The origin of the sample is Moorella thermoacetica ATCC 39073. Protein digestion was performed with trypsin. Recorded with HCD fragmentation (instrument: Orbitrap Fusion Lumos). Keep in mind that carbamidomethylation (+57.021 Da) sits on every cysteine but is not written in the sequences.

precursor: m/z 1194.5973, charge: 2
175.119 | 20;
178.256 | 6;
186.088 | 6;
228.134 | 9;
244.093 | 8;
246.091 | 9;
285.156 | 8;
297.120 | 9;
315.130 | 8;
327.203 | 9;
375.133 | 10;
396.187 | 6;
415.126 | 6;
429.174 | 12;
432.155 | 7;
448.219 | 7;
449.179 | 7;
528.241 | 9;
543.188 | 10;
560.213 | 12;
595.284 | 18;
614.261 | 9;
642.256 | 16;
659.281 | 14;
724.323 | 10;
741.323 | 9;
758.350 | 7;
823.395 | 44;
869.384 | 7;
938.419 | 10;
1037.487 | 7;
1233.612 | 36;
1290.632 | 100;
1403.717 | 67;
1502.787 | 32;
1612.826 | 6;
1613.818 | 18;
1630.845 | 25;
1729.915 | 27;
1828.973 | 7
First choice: MNEGQVVQVIGPVVDVEFASDR 98%
Theoretical neutral mass: 2387.1791 Da
Share of listed intensity explained: 94%
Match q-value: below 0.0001
Residues the ladder does not order: M1-N2, P12-V13, A19-D21
Explained peaks: y1 = 175.119, internal GQ = 186.088, internal QV = 228.134, internal NE = 244.093, b2 = 246.091, internal GQV = 285.156, internal EGQ-H2O = 297.120, internal EGQ = 315.130, internal QVV = 327.203, b3 = 375.133, b4-NH3 = 415.126, internal NEGQ = 429.174, b4 = 432.155, y4 = 448.219, b5-NH3 = 543.188, b5 = 560.213, y5 = 595.284, b6-NH3 = 642.256, b6 = 659.281, y6 = 724.323, b7-NH3 = 741.323, b7 = 758.350, y7 = 823.395, b8-NH3 = 869.384, y8 = 938.419, y9 = 1037.487, y11 = 1233.612, y12 = 1290.632, y13 = 1403.717, y14 = 1502.787, y15-H2O = 1612.826, y15-NH3 = 1613.818, y15 = 1630.845, y16 = 1729.915, y17 = 1828.973